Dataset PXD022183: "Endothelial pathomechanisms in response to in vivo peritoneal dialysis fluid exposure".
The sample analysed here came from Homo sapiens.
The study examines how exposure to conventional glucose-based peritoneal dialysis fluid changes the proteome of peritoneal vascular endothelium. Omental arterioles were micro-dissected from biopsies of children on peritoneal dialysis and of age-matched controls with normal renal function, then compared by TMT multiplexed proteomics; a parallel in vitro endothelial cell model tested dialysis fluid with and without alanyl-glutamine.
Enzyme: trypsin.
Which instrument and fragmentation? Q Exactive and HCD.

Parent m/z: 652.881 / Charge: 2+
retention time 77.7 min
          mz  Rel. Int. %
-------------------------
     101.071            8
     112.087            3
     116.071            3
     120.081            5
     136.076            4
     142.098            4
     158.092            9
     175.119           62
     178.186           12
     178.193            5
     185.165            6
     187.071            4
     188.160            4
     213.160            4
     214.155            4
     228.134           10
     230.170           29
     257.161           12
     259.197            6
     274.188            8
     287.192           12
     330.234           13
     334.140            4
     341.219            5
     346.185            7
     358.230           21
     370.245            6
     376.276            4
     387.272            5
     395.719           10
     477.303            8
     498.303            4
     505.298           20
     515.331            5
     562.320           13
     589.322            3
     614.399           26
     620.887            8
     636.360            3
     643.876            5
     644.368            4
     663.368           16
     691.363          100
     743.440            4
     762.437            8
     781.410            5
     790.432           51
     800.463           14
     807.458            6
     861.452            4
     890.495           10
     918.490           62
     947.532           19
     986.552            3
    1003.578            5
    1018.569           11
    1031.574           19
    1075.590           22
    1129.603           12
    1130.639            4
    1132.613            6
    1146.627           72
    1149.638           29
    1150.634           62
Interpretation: [TMT6plex]-GAFGEVQLVR
Estimated probability: 99%
PTMs: a TMT 6/10/11-plex tag on the N-terminus; Formula: C56[13C]4H98N15[15N]O16; Theoretical neutral mass: 1303.7451 Da; Cleavages seen: 9 of 9; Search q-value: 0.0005
Labelled peaks:
immonium Q: 101.071
immonium R-NH3: 112.087
immonium F: 120.081
y1-NH3: 158.092
y1: 175.119
int(LV-CO): 185.165
int(GE): 187.071
int(LV): 213.160
int(VQ): 228.134
cleaved tag: 230.170
y2-NH3: 257.161
a1: 259.197
y2: 274.188
b1: 287.192
a2: 330.234
int(FGE): 334.140
int(VQL): 341.219
b2: 358.230
y3-NH3: 370.245
y3: 387.272
a3: 477.303
y4-NH3: 498.303
b3: 505.298
y4: 515.331
b4: 562.320
y5: 614.399
parent-H2O^2+: 643.876
parent-NH3^2+: 644.368
a5: 663.368
b5: 691.363
y6: 743.440
a6: 762.437
b6: 790.432
y7: 800.463
a7: 890.495
b7: 918.490
y8: 947.532
a8: 1003.578
y9: 1018.569
b8: 1031.574
b9: 1130.639